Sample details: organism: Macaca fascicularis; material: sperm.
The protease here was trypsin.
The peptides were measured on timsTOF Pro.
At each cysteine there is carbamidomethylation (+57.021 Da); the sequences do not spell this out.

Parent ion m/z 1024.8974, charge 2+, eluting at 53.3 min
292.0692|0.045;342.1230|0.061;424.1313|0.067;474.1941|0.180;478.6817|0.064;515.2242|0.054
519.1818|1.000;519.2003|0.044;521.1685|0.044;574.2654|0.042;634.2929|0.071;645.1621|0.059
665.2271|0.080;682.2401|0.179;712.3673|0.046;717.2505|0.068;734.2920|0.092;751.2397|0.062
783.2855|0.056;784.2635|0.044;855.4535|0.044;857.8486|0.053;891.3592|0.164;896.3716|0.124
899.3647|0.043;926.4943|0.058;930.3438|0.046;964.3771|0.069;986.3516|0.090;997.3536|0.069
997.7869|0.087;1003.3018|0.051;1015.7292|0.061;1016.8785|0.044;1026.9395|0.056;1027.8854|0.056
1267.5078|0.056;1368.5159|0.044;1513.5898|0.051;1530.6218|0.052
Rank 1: DFNPVCGTDM[Oxidation]ITYPNEC (90%)
Chemical formula: C85H125N21O32S3 | Calculated monoisotopic mass: 2047.7962 Da | Precursor error: -7.8 ppm | Intensity explained: 51% | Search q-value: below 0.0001 | Observed mass: 2047.780 Da | Order not shown by the fragments: D1-P4, V5-T8, D9-M10, P14-C17
Annotation:
b4: 474.19
internal PVCGT: 515.22
y4: 519.18
y5: 682.24
y6: 783.29
b8: 891.36
y7: 896.37
b13-NH3: 1513.59
b13: 1530.62